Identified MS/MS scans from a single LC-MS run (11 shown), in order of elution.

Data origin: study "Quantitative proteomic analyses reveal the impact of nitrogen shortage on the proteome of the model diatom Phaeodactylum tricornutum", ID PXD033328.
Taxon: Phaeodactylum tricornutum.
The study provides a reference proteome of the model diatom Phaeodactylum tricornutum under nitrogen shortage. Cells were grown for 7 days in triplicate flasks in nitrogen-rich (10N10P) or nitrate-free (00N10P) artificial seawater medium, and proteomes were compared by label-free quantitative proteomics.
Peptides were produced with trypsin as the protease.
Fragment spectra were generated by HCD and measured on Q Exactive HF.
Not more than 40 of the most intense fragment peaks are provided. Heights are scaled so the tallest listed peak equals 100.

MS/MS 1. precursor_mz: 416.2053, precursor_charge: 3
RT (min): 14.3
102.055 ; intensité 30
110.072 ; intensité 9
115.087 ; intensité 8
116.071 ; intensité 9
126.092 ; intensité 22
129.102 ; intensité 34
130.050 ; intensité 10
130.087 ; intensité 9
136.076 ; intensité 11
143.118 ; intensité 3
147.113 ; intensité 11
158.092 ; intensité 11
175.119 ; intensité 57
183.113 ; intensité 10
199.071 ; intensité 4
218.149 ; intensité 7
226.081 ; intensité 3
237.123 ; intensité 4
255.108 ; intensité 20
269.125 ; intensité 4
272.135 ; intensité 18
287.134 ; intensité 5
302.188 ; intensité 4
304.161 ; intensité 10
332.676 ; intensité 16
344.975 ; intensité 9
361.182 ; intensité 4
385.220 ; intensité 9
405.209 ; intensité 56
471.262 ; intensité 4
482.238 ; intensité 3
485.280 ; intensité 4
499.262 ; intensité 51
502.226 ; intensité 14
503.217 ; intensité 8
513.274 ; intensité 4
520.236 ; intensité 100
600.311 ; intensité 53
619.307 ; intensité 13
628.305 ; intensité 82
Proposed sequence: DRLNEVDTER - secure
Precursor error: -0.7 ppm
Explained peaks: y4 520.236, b5 628.305, y1 175.119, y3 405.209, a5 600.311, b4 499.262, E immonium 102.055, b2-NH3 255.108, b2 272.135, y4-H2O 502.226, y5 619.307, y1-NH3 158.092, y2 304.161, b3 385.220, y2-NH3 287.134, b4-NH3 482.238

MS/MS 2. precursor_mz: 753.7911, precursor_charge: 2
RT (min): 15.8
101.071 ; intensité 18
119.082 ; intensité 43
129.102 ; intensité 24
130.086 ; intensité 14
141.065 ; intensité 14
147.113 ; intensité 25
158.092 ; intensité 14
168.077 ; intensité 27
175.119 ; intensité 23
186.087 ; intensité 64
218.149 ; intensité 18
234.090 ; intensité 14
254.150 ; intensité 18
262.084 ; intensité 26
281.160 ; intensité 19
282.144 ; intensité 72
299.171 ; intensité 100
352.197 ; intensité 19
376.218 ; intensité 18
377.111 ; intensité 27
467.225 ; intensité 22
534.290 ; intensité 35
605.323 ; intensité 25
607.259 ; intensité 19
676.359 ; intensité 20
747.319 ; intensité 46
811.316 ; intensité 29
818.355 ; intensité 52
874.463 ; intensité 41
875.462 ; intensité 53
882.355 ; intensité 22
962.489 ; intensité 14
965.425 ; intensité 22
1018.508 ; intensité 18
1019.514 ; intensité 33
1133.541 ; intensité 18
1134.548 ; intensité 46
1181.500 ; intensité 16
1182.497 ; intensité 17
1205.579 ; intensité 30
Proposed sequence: TC[Carbamidomethyl]DTFAGM[Oxidation]GGAC[Carbamidomethyl]SR - probable
Precursor error: -1.4 ppm
Explained peaks: y9-CH4SO 818.355, y8-CH4SO 747.319, y8 811.316, b3 377.111, b2 262.084, y1 175.119, y10-CH4SO 965.425, y9 882.355, y6 607.259, y12-CH4SO M+1 1182.497, y12-CH4SO 1181.500, a2 234.090, y1-NH3 158.092

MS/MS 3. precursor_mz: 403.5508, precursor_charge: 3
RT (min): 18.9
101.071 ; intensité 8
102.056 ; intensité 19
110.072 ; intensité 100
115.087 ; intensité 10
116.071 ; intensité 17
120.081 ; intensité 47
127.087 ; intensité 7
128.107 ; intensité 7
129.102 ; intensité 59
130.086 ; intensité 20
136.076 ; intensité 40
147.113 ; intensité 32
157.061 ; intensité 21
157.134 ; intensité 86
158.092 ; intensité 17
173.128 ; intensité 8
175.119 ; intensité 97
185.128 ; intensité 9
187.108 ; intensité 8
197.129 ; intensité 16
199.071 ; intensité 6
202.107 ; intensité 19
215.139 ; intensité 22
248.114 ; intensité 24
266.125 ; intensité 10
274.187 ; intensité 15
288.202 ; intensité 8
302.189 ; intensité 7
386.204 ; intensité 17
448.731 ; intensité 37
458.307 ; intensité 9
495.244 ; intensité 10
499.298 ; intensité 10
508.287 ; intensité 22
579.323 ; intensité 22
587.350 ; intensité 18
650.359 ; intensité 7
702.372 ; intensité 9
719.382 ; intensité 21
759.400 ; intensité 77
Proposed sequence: ALGAHGDEALVR - secure
Precursor error: -0.3 ppm
Explained peaks: H immonium 110.072, y1 175.119, a2 157.134, y7 759.400, y8++ 448.731, E immonium 102.056, y5 587.350, y1-NH3 158.092, y2 274.187, int(GAH) 266.125, y4 458.307, y6 702.372, b2 185.128

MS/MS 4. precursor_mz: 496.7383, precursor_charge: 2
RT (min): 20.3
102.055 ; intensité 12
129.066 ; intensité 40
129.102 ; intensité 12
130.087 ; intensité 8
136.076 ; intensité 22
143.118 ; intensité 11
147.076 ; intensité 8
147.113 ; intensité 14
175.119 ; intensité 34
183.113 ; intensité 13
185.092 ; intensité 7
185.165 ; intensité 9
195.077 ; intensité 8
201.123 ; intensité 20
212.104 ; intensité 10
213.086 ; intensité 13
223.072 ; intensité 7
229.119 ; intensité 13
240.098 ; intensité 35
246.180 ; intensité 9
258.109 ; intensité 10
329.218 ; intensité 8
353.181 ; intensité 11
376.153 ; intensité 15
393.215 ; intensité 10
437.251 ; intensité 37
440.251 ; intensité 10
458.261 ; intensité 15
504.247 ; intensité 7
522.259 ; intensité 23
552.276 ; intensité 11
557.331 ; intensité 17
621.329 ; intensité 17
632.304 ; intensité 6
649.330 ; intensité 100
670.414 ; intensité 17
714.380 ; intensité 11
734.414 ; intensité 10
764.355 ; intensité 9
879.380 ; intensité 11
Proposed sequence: IDDPDYVR - secure
Precursor error: +1.0 ppm
Explained peaks: y5 649.330, y3 437.251, y1 175.119, Y immonium 136.076, a2 201.123, int(PDY) 376.153, b2 229.119, y7 879.380, y4 552.276, y6 764.355, y5-NH3 632.304

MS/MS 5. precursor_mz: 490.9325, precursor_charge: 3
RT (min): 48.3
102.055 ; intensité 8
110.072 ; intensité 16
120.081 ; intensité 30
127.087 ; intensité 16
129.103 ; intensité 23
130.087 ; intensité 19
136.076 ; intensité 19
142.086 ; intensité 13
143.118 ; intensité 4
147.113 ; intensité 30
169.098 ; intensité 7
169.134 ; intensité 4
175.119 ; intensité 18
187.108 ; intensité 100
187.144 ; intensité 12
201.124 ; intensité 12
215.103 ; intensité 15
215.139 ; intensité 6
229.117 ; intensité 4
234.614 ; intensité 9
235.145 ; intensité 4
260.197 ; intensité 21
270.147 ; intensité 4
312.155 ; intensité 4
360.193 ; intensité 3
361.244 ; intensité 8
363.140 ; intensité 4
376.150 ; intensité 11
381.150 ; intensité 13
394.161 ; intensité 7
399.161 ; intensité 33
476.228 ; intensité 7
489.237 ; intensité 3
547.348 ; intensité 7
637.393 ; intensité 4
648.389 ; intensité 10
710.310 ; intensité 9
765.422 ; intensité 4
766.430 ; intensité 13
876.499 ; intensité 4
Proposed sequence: HSSSPVDLTSVTLK - secure
Precursor error: +2.1 ppm
Explained peaks: b4 399.161, y1 147.113, y1-H2O 129.103, y2 260.197, y1-NH3 130.087, H immonium 110.072, b4-H2O 381.150, y6 648.389, b7 710.310, y3 361.244, y5 547.348, int(PVD) 312.155, y8 876.499

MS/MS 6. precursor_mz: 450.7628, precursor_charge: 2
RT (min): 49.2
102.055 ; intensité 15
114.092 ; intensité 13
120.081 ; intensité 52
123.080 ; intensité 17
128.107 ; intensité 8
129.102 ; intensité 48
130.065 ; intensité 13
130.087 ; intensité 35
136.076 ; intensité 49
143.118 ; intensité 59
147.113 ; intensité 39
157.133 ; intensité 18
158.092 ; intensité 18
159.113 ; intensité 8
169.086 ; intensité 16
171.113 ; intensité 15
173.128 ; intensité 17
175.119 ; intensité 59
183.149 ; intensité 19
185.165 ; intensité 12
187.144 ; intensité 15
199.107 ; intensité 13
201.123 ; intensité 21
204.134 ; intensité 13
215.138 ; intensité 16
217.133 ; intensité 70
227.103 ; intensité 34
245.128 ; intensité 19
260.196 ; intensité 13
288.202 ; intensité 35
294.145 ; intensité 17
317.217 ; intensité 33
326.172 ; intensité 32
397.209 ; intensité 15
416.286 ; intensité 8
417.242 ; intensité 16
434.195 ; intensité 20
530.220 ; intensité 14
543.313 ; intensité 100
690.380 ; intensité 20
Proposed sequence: LPFPEVAK - secure
Precursor error: -0.7 ppm
Explained peaks: y5 543.313, F immonium 120.081, y1-H2O 129.102, y1 147.113, y1-NH3 130.087, y3 317.217, int(PEV) 326.172, y2-NH3 201.123, y6 690.380, a2 183.149, int(PEVA) 397.209, E immonium 102.055

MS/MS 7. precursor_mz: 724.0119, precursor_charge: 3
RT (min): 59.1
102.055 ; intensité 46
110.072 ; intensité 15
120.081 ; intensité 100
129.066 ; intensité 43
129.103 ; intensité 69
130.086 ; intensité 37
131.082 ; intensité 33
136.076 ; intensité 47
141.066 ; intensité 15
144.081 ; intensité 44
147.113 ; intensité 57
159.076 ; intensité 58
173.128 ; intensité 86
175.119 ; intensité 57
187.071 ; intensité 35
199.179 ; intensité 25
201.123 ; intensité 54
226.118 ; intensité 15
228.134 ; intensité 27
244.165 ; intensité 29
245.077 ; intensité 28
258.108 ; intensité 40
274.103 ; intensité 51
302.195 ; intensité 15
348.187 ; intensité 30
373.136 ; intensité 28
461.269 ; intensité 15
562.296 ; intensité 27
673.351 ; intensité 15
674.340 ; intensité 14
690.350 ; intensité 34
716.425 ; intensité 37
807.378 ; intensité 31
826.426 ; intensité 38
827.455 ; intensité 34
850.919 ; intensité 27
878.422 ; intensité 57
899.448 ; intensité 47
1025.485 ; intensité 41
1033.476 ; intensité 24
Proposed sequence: AGEDPPTLGHELFETNESVK - probable
Precursor error: -4.0 ppm
Explained peaks: F immonium 120.081, y1-H2O 129.103, y1 147.113, y16++ 899.448, E immonium 102.055, b2 129.066, b3 258.108, y1-NH3 130.086, b4 373.136, H immonium 110.072

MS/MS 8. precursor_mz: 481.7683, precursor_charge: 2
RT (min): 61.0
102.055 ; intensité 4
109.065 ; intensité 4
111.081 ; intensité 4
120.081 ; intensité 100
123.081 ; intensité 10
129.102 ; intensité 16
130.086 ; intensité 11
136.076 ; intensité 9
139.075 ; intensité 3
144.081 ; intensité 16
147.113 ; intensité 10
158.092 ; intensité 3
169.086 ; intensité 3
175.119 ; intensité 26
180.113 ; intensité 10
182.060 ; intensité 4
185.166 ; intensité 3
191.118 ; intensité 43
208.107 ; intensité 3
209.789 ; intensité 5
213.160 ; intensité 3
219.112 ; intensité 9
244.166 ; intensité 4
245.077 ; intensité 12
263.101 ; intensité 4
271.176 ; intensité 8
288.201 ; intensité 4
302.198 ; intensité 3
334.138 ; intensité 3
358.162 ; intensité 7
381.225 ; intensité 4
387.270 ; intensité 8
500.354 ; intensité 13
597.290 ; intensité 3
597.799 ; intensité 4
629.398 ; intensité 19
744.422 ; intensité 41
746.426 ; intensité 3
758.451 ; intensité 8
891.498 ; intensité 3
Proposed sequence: AFDELVLR - secure
Precursor error: -1.3 ppm
Explained peaks: F immonium 120.081, a2 191.118, y6 744.422, y1 175.119, y5 629.398, y4 500.354, int(DE) 245.077, b2 219.112, y3 387.270, y2-NH3 271.176, int(DEL) 358.162, E immonium 102.055, y2 288.201, int(FD) 263.101, y1-NH3 158.092, int(LV) 213.160, b3 334.138, y7 891.498, int(LV-CO) 185.166

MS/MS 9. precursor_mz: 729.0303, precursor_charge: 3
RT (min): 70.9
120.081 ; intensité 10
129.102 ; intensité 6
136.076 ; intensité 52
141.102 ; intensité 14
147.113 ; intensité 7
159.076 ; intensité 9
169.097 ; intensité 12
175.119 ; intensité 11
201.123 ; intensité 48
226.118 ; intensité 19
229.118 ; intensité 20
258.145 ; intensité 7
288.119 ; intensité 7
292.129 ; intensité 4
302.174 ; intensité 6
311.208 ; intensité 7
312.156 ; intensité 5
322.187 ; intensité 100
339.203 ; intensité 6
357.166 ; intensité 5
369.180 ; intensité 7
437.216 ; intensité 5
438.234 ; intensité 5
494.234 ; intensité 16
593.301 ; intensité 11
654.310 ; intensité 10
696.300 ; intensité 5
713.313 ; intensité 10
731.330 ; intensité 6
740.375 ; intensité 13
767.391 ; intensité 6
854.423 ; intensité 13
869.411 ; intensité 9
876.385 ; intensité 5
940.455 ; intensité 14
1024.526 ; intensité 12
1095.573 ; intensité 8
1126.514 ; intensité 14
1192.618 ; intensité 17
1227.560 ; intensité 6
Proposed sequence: QGSIGSNSYVPAGLSLSEYQK - probable
Precursor error: -0.4 ppm
Explained peaks: Y immonium 136.076, int(PAG) 226.118, y11 1192.618, y7 854.423, y9 1024.526, y5 654.310, b8-H2O 713.313, y10 1095.573, y2-NH3 258.145, y1 147.113, b4-NH3 369.180, y6 767.391, y1-H2O 129.102, int(PAGL) 339.203, b8 731.330, y3 438.234, b9-H2O 876.385

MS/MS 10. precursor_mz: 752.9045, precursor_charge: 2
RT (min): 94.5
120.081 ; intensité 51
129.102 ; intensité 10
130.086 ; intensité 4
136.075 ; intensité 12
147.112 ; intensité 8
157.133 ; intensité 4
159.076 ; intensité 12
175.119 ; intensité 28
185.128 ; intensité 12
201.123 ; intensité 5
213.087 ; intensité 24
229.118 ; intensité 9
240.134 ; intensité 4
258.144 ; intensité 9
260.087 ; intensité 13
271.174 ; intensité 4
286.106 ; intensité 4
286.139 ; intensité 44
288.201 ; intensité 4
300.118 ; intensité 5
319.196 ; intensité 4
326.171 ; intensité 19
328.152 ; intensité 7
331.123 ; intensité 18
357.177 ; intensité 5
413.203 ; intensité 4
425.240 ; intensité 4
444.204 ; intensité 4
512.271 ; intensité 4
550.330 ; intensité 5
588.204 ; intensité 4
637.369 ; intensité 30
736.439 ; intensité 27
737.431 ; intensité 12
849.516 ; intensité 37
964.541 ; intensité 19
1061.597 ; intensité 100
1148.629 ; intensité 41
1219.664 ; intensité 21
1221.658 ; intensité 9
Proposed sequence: GDIASPDLVSYVLR - secure
Precursor error: +0.8 ppm
Explained peaks: y9 1061.597, b3 286.139, y10 1148.629, y7 849.516, y5 637.369, y1 175.119, y6 736.439, int(PD) 213.087, y11 1219.664, int(PDL) 326.171, y8 964.541, int(AS) 159.076, Y immonium 136.075, int(IA) 185.128, int(DI) 229.118, a3 258.144, int(SPD) 300.118, b4 357.177, int(DI-CO) 201.123, y4 550.330, int(PDLV) 425.240, b5 444.204, int(IA-CO) 157.133, y2 288.201, int(SPDL) 413.203, y2-NH3 271.174, int(PDLVS) 512.271

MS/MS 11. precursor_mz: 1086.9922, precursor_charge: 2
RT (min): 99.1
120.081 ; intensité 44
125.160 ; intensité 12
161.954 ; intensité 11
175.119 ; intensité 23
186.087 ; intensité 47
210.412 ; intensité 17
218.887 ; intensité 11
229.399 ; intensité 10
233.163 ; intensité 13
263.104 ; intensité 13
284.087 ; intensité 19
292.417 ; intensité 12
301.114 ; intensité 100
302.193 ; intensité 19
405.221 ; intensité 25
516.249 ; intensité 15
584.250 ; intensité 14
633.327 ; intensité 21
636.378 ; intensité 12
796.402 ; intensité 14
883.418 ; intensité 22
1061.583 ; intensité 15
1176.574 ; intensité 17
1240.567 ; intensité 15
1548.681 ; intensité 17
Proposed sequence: GQDFIDEQDELSVLDFM[Oxidation]R - probable
Precursor error: +0.8 ppm
Explained peaks: b3 301.114, b2 186.087, F immonium 120.081, y3-CH4SO 405.221, y1 175.119, b3-NH3 284.087, y4 584.250, y6 796.402, int(DF) 263.104